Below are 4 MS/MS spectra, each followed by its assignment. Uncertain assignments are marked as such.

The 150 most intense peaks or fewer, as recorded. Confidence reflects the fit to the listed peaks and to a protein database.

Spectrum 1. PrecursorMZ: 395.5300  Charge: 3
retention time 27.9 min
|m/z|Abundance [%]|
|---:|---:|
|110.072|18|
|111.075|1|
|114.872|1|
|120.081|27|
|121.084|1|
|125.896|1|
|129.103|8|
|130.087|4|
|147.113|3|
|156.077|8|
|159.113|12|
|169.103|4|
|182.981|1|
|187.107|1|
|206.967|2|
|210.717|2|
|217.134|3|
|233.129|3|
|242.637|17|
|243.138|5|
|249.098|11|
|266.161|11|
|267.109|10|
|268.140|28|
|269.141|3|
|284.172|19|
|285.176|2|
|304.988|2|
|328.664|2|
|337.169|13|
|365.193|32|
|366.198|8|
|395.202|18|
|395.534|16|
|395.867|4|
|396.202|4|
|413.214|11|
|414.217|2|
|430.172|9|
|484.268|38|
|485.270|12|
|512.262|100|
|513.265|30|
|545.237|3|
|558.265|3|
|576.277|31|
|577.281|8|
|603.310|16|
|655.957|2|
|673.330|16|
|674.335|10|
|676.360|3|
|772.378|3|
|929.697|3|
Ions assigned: 147.113 -> y1 +K, 284.172 -> y2 +H, 413.214 -> y3 +E, 576.277 -> y4 +Y, 673.330 -> y5 +P, 337.169 -> y5²⁺, 268.140 -> b2 +[Gln->pyro-Glu]-QR, 365.193 -> b3 +P, 512.262 -> b4 +F, 772.378 -> b6 +PY, 129.103 -> y1-H2O, 130.087 -> y1-NH3, 266.161 -> y2-H2O, 395.202 -> y3-H2O, 558.265 -> y4-H2O, 484.268 -> a4, 395.534 -> parent³⁺, 249.098 -> EH-H2O internal, 267.109 -> EH internal, 430.172 -> YEH internal, 110.072 -> H immonium, 120.081 -> F immonium, 111.075 -> H immonium 13C, 121.084 -> F immonium 13C, 269.141 -> b2 13C, 285.176 -> y2 13C, 366.198 -> b3 13C, 395.867 -> parent³⁺ 13C, 396.202 -> parent³⁺ 13C2, 414.217 -> y3 13C, 485.270 -> a4 13C, 513.265 -> b4 13C, 577.281 -> y4 13C, 674.335 -> y5 13C
Candidates, best first: {"[Gln->pyro-Glu]-QRPFPYEHK": 0.90}
Bond coverage: 7 of 8 | Protein: Protein ARMCX6 (ARMCX6, Q7L4S7)

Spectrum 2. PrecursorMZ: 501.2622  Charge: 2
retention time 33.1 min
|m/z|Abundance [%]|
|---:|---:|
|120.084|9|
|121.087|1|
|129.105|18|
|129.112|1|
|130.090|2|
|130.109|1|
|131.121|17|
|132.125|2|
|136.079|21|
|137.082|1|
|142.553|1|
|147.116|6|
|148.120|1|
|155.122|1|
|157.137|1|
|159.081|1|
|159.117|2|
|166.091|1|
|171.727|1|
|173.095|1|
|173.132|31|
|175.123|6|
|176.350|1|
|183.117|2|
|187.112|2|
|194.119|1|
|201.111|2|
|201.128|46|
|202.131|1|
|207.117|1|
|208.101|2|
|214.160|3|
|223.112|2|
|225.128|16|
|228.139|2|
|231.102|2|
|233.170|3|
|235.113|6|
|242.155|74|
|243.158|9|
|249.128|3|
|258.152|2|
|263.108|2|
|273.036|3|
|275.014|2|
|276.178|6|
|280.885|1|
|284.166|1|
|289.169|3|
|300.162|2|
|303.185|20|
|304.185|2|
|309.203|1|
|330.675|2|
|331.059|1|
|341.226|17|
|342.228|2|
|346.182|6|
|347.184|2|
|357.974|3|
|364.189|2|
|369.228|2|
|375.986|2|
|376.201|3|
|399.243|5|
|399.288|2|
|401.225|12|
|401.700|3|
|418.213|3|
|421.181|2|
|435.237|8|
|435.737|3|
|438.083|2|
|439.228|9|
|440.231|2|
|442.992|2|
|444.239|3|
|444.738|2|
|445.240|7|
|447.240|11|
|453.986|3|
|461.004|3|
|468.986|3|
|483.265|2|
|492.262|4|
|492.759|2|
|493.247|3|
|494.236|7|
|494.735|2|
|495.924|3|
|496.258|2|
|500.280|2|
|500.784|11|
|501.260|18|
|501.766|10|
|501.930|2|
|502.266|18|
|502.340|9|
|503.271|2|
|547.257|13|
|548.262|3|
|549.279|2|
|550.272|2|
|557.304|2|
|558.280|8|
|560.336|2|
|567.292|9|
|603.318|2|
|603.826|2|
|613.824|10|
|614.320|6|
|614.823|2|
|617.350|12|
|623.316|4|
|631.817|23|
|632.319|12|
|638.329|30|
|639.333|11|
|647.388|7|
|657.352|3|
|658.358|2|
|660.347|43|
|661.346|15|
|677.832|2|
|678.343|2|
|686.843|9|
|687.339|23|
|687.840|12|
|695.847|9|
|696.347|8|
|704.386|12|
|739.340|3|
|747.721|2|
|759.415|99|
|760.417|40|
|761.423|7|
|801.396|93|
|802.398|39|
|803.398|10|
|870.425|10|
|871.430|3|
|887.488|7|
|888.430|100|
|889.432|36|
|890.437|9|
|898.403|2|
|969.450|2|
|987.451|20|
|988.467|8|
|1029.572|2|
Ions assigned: 547.257 -> y4, 330.675 -> y5²⁺ +L, 444.239 -> y7²⁺ +QV, 870.425 -> y7-NH3, 492.262 -> parent-NH3²⁺, 129.112 -> R immonium, 444.738 -> y7²⁺ 13C, 492.759 -> parent-NH3²⁺ 13C, 548.262 -> y4 13C, 871.430 -> y7-NH3 13C
Candidates, best first: {"IQVLEDQR with an M+1 precursor": 0.80, "something else": 0.20}

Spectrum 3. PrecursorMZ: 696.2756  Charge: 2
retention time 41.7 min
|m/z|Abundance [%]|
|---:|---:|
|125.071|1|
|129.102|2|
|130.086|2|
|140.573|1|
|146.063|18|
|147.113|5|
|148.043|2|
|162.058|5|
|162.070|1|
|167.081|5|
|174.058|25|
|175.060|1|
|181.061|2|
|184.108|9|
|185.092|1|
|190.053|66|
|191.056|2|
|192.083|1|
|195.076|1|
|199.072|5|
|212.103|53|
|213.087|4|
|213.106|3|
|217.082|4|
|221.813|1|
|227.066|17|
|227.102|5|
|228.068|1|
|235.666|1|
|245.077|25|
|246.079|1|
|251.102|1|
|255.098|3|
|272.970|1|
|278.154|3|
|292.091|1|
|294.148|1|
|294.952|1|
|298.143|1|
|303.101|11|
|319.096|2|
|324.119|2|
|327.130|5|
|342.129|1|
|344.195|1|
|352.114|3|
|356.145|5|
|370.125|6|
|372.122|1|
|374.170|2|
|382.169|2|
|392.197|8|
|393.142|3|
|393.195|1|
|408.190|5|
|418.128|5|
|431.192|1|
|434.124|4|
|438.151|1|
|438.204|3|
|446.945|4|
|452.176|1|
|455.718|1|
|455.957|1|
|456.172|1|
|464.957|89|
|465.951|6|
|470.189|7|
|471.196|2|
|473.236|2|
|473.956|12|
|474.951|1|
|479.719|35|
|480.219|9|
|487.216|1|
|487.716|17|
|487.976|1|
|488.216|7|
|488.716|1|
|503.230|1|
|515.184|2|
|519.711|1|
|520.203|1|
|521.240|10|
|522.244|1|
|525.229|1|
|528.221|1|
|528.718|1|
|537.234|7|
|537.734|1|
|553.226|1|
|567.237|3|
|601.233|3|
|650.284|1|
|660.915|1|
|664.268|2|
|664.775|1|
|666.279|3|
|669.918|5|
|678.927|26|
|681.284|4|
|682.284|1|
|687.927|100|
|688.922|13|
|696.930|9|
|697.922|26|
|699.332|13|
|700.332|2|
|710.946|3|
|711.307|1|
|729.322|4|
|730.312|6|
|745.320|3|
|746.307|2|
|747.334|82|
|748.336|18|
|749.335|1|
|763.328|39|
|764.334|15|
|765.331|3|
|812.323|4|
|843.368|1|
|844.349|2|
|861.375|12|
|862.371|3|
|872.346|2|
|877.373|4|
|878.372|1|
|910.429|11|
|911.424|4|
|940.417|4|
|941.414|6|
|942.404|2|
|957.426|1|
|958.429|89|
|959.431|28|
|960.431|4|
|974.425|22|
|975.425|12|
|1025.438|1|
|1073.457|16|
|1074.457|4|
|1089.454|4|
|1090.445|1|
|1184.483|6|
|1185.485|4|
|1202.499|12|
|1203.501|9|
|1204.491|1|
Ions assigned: 147.113 -> y1 +K, 278.154 -> y2 +M, 392.197 -> y3 +N, 521.240 -> y4 +E, 650.284 -> y5 +E, 747.334 -> y6 +P, 374.170 -> y6²⁺, 861.375 -> y7 +N, 431.192 -> y7²⁺, 958.429 -> y8 +P, 479.719 -> y8²⁺, 1073.457 -> y9 +D, 537.234 -> y9²⁺, 1202.499 -> y10 +E, 190.053 -> b1 +[Acetyl]-M[Oxidation], 319.096 -> b2 +E, 434.124 -> b3 +D, 129.102 -> y1-H2O, 130.086 -> y1-NH3, 503.230 -> y4-H2O, 729.322 -> y6-H2O, 730.312 -> y6-NH3, 843.368 -> y7-H2O, 844.349 -> y7-NH3, 940.417 -> y8-H2O, 528.718 -> y9-NH3²⁺, 1184.483 -> y10-H2O, 255.098 -> b2-CH4SO, 370.125 -> b3-CH4SO, 162.058 -> a1, 324.119 -> EDP-H2O internal, 327.130 -> DPN internal, 342.129 -> EDP internal, 356.145 -> PEE internal, 456.172 -> EDPN internal, 470.189 -> NPEE internal, 567.237 -> PNPEE internal, 601.233 -> PEENM internal, 681.284 -> PNPEEN internal, 191.056 -> b1 13C, 471.196 -> NPEE internal 13C, 480.219 -> y8²⁺ 13C, 522.244 -> y4 13C, 537.734 -> y9²⁺ 13C, 682.284 -> PNPEEN internal 13C, 748.336 -> y6 13C, 749.335 -> y6 13C2, 862.371 -> y7 13C, 959.431 -> y8 13C, 960.431 -> y8 13C2, 1074.457 -> y9 13C, 1185.485 -> y10-H2O 13C, 1203.501 -> y10 13C
Candidates, best first: {"[Acetyl]-M[Oxidation]EDPNPEENMK": 0.99}
Bond coverage: 10 of 10 | Protein: Zinc finger protein 576 (ZNF576, Q9H609)

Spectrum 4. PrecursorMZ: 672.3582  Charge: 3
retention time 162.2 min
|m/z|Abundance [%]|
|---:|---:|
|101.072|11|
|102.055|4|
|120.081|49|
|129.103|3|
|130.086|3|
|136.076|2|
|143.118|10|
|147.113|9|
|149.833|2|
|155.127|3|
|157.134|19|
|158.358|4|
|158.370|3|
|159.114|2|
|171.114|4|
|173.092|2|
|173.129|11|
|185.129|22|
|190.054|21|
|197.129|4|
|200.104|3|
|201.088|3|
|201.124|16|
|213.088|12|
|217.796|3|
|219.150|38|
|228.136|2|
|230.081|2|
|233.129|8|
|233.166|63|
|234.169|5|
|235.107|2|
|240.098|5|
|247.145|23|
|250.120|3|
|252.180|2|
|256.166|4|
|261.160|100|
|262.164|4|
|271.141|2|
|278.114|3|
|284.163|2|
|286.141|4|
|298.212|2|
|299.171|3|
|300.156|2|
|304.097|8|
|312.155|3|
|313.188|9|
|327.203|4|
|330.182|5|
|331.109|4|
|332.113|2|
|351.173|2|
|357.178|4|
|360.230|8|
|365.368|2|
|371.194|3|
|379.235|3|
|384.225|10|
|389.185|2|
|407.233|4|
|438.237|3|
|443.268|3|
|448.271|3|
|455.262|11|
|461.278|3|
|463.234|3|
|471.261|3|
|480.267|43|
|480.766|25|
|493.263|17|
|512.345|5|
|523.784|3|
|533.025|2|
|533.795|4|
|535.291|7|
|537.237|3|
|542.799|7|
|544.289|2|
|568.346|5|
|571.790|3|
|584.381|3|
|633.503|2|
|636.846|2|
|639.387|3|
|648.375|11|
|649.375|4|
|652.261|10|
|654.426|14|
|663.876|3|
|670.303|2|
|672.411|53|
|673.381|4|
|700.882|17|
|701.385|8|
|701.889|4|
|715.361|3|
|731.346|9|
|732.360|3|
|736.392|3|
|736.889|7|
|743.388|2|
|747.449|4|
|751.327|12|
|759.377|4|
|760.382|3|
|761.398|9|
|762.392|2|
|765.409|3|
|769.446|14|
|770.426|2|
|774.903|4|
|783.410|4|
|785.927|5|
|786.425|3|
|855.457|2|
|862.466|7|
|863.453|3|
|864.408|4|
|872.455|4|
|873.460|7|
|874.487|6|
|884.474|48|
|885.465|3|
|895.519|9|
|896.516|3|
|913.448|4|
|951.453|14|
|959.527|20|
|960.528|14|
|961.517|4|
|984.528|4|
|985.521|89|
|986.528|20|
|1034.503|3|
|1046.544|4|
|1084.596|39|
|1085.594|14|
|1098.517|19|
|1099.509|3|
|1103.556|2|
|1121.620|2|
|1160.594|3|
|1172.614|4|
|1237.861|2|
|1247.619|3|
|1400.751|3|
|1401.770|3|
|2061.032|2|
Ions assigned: 147.113 -> y1 +K, 407.233 -> y3 +M[Oxidation]L, 535.291 -> y4 +Q, 648.375 -> y5 +L, 747.449 -> y6 +V, 862.466 -> y7 +D, 959.527 -> y8 +P, 480.267 -> y8²⁺, 1046.544 -> y9 +S, 523.784 -> y9²⁺, 1160.594 -> y11 +GG, 1247.619 -> y12 +S, 185.129 -> b2 +AL, 313.188 -> b3 +Q, 384.225 -> b4 +A, 455.262 -> b5 +A, 568.346 -> b6 +L, 639.387 -> b7 +A, 855.457 -> b9 +ES, 129.103 -> y1-H2O, 130.086 -> y1-NH3, 584.381 -> y5-CH4SO, 471.261 -> y8-H2O²⁺, 571.790 -> y11-H2O²⁺, 715.361 -> y14-H2O²⁺, 438.237 -> b5-NH3, 157.134 -> a2, 101.072 -> Q immonium, 102.055 -> E immonium, 480.766 -> y8²⁺ 13C, 649.375 -> y5 13C, 960.528 -> y8 13C
Candidates, best first: {"ALQAALAESGGSPDVLQM[Oxidation]LK": 0.99}
Bond coverage: 16 of 19 | Protein: Tumor necrosis factor receptor type 1-associated DEATH domain protein (TRADD, Q15628)

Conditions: Sample organism: Homo sapiens. Protease for the digest: trypsin. Fragmentation was carried out by HCD.